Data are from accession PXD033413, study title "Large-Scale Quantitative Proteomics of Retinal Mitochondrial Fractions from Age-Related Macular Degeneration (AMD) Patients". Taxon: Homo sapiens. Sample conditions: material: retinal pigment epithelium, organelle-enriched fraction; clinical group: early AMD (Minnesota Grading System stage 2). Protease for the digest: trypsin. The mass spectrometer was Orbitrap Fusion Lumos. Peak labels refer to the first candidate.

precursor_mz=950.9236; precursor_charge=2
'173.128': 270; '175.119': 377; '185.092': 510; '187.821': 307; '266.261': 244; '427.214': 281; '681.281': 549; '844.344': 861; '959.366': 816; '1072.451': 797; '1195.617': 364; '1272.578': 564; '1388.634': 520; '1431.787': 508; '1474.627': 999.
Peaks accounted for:
175.119  y1
681.281  y5
844.344  y6
959.366  y7
1072.451  y8
1272.578  y10
1474.627  y12
185.092  b2
427.214  b4
Suggested sequence: PSLESDSLLDYSC(+57.02)MQR 0.99
Modified residues: carbamidomethylation on C13
Molecular formula: C78H125N21O30S2
Theoretical neutral mass: 1899.8343 Da
Precursor error: -0.9 ppm
Explained intensity: 72%
Bond coverage: 8 of 15
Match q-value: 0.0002
Protein match: V-type proton ATPase 116 kDa subunit a 2 (ATP6V0A2, Q9Y487)
Position in protein: 153-168